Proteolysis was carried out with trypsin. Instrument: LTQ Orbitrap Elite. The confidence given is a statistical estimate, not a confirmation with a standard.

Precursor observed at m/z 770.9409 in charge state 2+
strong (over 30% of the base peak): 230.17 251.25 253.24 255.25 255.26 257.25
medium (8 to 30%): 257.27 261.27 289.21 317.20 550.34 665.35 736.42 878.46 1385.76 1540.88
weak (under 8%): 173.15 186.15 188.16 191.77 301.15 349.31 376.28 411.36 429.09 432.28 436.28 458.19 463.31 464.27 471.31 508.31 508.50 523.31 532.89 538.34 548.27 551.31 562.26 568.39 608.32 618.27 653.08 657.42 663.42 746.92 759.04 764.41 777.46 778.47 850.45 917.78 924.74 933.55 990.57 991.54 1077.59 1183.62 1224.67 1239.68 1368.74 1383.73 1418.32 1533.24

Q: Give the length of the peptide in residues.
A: Peptide length = 11 residues.

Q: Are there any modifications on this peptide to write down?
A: Yes, this peptide carries a TMT 6/10/11-plex tag on the N-terminus and a TMT 6/10/11-plex tag on K11.

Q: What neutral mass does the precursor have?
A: Neutral mass = 2 × (m/z − 1.00728) = 1539.867 Da.

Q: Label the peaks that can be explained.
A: 376.28 (y1), 463.31 (y2), 550.34 (y3), 663.42 (y4), 777.46 (y5), 933.55 (y7), 990.57 (y8), 1224.67 (y10), 317.20 (b1), 464.27 (b2), 551.31 (b3), 608.32 (b4), 665.35 (b5), 764.41 (b6), 878.46 (b7), 991.54 (b8), 289.21 (a1), 436.28 (a2), 523.31 (a3), 736.42 (a6), 301.15 (internal SGGV), 230.17 (whole tag)

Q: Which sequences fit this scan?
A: (+229.16)-SFSGGVNLSSK(+229.16) [99%]

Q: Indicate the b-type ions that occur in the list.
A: b1, b2, b3, b4, b5, b6, b7 and b8.

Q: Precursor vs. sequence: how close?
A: Calc. m/z 770.9404, error +0.6 ppm.

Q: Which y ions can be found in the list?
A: y1, y2, y3, y4, y5, y7, y8 and y10.

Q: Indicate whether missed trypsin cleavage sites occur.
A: Missed sites: 0.